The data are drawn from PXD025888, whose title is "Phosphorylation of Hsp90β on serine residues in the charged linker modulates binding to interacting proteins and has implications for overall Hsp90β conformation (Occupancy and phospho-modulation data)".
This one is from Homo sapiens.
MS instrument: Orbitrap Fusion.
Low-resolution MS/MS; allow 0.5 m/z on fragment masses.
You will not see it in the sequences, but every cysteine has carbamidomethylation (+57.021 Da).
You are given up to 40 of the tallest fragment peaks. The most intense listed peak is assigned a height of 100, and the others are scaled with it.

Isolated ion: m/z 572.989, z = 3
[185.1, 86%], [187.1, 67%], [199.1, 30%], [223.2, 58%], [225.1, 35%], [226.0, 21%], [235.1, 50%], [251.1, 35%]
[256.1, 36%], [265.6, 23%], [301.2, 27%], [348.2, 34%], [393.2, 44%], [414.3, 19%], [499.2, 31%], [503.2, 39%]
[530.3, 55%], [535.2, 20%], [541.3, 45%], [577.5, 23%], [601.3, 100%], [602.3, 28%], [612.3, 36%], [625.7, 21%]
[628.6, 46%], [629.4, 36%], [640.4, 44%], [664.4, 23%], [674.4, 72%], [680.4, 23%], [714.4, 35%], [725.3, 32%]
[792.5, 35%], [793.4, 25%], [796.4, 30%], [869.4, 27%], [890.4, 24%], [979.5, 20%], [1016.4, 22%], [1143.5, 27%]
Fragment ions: 185.1 [y1], 256.1 [y2], 265.6 [y4++], 301.2 [y5++], 348.2 [b3], 393.2 [y3], 414.3 [y7++], 503.2 [y14+++], 530.3 [y4], 601.3 [y5], 602.3 [y5 13C], 628.6 [y12++], 714.4 [y6], 890.4 [b9], 1143.5 [y11]
Putative IDs:
* LPHIIGGSDLIAHHAR[Label:13C(6)15N(4)] (confidence 99%)
Modified residues: a heavy SILAC label on R16
Formula: C70[13C]6H123N21[15N]4O20
Calculated monoisotopic mass: 1715.9459 Da
Matched intensity: 42%
Protein match: Nibrin (NBN, O60934)
Observed mass: 1715.945 Da
Residues the ladder does not order: L1-P2, G6-D9